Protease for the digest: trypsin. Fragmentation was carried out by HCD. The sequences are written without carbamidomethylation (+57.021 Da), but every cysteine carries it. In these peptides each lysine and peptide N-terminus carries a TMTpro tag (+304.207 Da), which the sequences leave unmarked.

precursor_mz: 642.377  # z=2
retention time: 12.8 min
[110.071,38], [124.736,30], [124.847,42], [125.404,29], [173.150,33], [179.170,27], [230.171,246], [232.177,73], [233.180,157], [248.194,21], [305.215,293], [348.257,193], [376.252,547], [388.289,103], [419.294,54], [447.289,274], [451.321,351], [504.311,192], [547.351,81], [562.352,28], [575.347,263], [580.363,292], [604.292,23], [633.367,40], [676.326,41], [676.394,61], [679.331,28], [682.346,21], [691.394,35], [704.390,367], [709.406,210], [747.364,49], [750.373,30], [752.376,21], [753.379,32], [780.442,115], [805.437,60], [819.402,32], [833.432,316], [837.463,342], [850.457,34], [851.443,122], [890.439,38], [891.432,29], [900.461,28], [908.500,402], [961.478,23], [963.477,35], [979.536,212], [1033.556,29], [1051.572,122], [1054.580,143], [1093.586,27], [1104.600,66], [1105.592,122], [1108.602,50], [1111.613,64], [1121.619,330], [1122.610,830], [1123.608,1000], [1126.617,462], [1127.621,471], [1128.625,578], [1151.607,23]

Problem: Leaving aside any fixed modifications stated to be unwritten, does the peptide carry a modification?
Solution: No, none.

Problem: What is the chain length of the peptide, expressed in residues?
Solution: Its length is 7 residues.

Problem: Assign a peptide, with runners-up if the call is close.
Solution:
1) AAGAEEK (99%)

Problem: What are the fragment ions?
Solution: 376.252: b1+, 908.500: y6+, 704.390: b5+, 451.321: y1+, 837.463: y5+, 833.432: b6+, 305.215: cleaved tag, 580.363: y2+, 447.289: b2+, 575.347: b4+, 709.406: y3+, 348.257: a1+, 504.311: b3+, 780.442: y4+, 547.351: a4+, 676.394: a5+, 805.437: a6+, 419.294: a2+, 633.367: precursor-H2O++, 691.394: y3-H2O+, 562.352: y2-H2O+

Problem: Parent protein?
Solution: E3 SUMO-protein ligase CBX4 (CBX4, O00257), residues 313 to 319.

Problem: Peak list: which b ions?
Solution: b1, b2, b3, b4, b5 and b6.

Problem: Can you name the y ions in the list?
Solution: y1, y2, y3, y4, y5 and y6.